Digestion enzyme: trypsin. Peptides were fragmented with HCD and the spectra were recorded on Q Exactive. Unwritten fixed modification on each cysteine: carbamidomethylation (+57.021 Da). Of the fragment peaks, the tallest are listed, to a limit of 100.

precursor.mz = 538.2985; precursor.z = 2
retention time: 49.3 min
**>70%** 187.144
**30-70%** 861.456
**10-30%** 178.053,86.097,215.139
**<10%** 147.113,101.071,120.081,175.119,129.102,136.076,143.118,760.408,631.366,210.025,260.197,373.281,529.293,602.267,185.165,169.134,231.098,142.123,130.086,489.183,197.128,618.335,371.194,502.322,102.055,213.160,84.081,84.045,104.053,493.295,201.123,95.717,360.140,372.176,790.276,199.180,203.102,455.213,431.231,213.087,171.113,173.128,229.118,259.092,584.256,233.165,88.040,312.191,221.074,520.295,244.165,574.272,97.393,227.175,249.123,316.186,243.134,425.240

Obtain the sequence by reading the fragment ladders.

Precursor at m/z 538.2985 and 2+, hence neutral mass 1074.582 Da.

Series: y; read from: C-terminus; start: water plus a proton (19.018):
y1 147.113: +128.095 = K
y2 260.197: +113.084 = L/I
y3 373.281: +113.084 = L/I
y4 502.322: +129.041 = E
y5 631.366: +129.044 = E
y6 760.408: +129.042 = E
y7 861.456: +101.048 = T
The last y ion falls 214.13 short of MH+, which corresponds to a gap that may be L/I + T (this step gives no order)

Take a proton (1.007) as the start and read the b series from the N-terminus:
b2 215.139: +214.132 = a gap that may be L/I + T (this step gives no order)
b3 316.186: +101.047 = T
b5 574.272: +258.086 = tentatively E + E

Combined: <214.132>TEEELLK. These steps give only the mass of each gap. Leu and Ile weigh the same, so both are written L.

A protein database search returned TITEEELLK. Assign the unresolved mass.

- TI: calculated 214.132, observed 214.132
The peptide's calculated mass is 1074.581 Da.

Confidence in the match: 0.99
Annotation: 84.045 = immonium E-H2O | 84.081 = immonium K-NH3 | 86.097 = immonium L/I | 102.055 = immonium E | 129.102 = y(1)-H2O | 130.086 = y(1)-NH3 | 147.113 = y(1) | 187.144 = a(2) | 197.128 = b(2)-H2O | 199.180 = internal LL-CO | 203.102 = internal TE-CO | 213.087 = internal TE-H2O | 215.139 = b(2) | 227.175 = internal LL | 231.098 = internal TE | 243.134 = internal EL | 259.092 = internal EE | 260.197 = y(2) | 316.186 = b(3) | 360.140 = internal TEE | 372.176 = internal EEL | 373.281 = y(3) | 431.231 = y(7)^2 | 489.183 = internal TEEE | 502.322 = y(4) | 529.293 = precursor-H2O^2 | 574.272 = b(5) | 631.366 = y(5) | 760.408 = y(6) | 861.456 = y(7)